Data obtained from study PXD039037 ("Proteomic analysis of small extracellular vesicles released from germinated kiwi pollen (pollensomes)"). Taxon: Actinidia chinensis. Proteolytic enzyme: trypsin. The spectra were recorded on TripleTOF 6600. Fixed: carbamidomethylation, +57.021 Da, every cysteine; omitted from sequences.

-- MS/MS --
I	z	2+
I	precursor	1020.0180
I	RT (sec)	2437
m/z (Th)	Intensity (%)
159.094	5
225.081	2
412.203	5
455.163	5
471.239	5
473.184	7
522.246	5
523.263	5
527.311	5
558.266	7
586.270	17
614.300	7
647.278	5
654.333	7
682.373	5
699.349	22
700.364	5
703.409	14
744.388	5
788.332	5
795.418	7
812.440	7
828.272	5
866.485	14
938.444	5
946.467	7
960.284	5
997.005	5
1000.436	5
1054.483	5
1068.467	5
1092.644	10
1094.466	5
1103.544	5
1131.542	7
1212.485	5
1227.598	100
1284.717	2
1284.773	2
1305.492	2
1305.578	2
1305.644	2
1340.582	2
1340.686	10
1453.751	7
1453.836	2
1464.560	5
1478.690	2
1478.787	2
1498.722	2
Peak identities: y8 at 946.467, y11 at 1227.598, y11²⁺ at 614.300, y12 at 1340.686, y13 at 1453.751, b4 at 473.184, b5 at 586.270, b6 at 699.349, b7 at 812.440
What it could be:
#1 ELDDIIIPPSPVTFPDDR, 0.90
PTMs: none
Chemical formula: C92H143N21O31
Error: -2.2 ppm
Share of listed intensity explained: 47%
Bonds covered: 5 of 17
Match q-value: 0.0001
Protein: Phospholipase D (CEY00_Acc22169, A0A2R6PSH2)
Organism: Actinidia chinensis
Order not shown by the fragments: E1-D4, P8-S10, P11-R18